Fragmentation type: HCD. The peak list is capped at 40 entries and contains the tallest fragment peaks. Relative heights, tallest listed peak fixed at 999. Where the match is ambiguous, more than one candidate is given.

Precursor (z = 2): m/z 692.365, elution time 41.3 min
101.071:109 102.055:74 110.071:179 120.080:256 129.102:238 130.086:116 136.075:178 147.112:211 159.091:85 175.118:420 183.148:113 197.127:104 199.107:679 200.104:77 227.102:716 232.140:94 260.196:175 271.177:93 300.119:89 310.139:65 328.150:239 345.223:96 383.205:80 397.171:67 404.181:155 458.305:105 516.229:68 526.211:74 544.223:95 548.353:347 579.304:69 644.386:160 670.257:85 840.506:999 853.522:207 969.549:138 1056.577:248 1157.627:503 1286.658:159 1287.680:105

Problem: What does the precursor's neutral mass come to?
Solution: Neutral mass: 1382.715 Da; formula: (m/z − 1.00728) × 2.

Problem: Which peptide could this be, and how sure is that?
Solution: PETSEPVWILGR (confidence 0.99)

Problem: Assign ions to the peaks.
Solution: E immonium (102.06), W immonium (159.09), y1 (175.12), int. PV (197.13), a2 (199.11), b2 (227.10), y2 (232.14), b3-H2O (310.14), b3 (328.15), y3 (345.22), int. PVW (383.21), b4-H2O (397.17), y4 (458.31), a5 (516.23), b5-H2O (526.21), b5 (544.22), y5 (644.39), y7 (840.51), y8 (969.55), y9 (1056.58), y10 (1157.63), y11 (1286.66)

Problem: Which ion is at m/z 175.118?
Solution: You are looking at y1 at m/z 175.118, which corresponds to the last residue (R), charge 1+.

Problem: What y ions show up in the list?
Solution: y1, y2, y3, y4, y5, y7, y8, y9, y10 and y11.

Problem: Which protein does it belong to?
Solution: Cysteine protease ATG4B (ATG4B, Q9Y4P1), residues 20 to 31.

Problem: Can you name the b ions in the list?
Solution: b2, b3 and b5.